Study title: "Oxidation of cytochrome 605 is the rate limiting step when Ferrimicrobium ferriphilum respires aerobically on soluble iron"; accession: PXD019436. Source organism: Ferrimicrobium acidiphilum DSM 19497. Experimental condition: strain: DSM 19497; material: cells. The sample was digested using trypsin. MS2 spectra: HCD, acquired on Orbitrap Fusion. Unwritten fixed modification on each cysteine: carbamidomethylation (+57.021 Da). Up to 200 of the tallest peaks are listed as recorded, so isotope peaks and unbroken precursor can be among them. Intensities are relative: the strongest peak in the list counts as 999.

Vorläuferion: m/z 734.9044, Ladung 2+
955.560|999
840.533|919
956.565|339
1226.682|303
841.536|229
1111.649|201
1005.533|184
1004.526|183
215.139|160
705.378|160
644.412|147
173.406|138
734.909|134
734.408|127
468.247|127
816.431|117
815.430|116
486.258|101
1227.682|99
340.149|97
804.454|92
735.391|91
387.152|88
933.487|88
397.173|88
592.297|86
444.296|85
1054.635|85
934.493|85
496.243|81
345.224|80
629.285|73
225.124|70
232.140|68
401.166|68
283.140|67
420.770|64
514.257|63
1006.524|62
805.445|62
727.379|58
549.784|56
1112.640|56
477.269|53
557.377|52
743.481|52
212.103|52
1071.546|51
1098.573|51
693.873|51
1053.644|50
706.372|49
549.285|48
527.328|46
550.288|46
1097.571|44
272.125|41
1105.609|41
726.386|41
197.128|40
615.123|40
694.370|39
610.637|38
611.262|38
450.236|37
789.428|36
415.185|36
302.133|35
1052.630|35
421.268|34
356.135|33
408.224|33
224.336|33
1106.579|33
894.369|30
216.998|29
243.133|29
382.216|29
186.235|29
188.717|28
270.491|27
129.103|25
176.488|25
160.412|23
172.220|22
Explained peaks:
197.128  int PV
215.139  a(2)
225.124  b(2)-H2O
232.140  y(2)
243.133  b(2)
272.125  int DGV
340.149  b(3)-H2O
345.224  y(3)
387.152  int DGVD
397.173  b(4)-H2O
415.185  b(4)
420.770  y(8) 2+
421.268  y(8) 2+ M+1
444.296  y(4)
486.258  a(5)
496.243  b(5)-H2O
514.257  b(5)
557.377  y(5)
611.262  b(6)-H2O
629.285  b(6)
644.412  y(6)
726.386  prec-NH3 2+
734.909  prec 2+
743.481  y(7)
840.533  y(8)
841.536  y(8) M+1
955.560  y(9)
956.565  y(9) M+1
1054.635  y(10)
1106.579  b(11)-H2O
1111.649  y(11)
1226.682  y(12)
1227.682  y(12) M+1
Top hit: ELDGVDPVSLVLGR
Match probability: 99%
Competing matches: none close
PTMs: none; Chemical formula: C64H109N17O22; Mass error: +0.6 ppm; Bond coverage: 11 of 13; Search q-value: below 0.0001; Organism: Ferrimicrobium acidiphilum; Residues the ladder does not order: E1-L2, G13-R14